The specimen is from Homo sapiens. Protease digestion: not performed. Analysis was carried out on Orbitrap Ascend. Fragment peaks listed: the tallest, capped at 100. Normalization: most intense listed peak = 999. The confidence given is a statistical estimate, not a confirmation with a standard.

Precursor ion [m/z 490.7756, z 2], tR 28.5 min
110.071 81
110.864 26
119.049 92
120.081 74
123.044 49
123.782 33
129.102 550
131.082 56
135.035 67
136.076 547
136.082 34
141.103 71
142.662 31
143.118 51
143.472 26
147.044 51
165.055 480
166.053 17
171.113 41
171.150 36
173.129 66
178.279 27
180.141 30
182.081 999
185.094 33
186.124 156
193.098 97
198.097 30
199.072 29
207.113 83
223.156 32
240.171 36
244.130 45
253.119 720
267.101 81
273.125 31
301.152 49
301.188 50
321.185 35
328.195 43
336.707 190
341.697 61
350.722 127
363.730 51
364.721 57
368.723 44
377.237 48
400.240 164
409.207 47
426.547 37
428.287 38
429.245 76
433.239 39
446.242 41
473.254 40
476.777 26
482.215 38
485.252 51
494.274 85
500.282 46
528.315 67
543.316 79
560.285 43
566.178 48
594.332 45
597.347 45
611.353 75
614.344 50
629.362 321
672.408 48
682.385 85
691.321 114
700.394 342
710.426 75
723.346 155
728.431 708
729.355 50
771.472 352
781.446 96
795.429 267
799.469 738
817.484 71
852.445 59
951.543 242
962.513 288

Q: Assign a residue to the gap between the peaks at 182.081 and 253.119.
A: Spacing 71.038 -> alanine (A), residue mass 71.037.

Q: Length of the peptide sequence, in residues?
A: The peptide is 9 residues long.

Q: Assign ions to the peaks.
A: 182.081 y1 +Y, 253.119 y2 +A, 795.429 y7, 186.124 b2 +GK, 301.152 b3 +D, 429.245 b4 +K, 629.362 b6 +TV, 728.431 b7 +V, 364.721 b7++, 799.469 b8 +A, 400.240 b8++, 611.353 b6-H2O, 710.426 b7-H2O, 771.472 a8, 143.118 internal-VA-CO, 171.113 internal-VA, 244.130 internal-KD, 428.287 internal-KTVV, 136.076 imm(Y)

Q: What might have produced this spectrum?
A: GKDKTVVAY (98%)

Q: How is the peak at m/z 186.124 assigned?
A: m/z 186.124 is b2: the first 2 residues (GK), charge 1+.

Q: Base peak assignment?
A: Peak m/z 182.081 -> y1: the last residue (Y), charge 1+.

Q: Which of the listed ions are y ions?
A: y1, y2 and y7.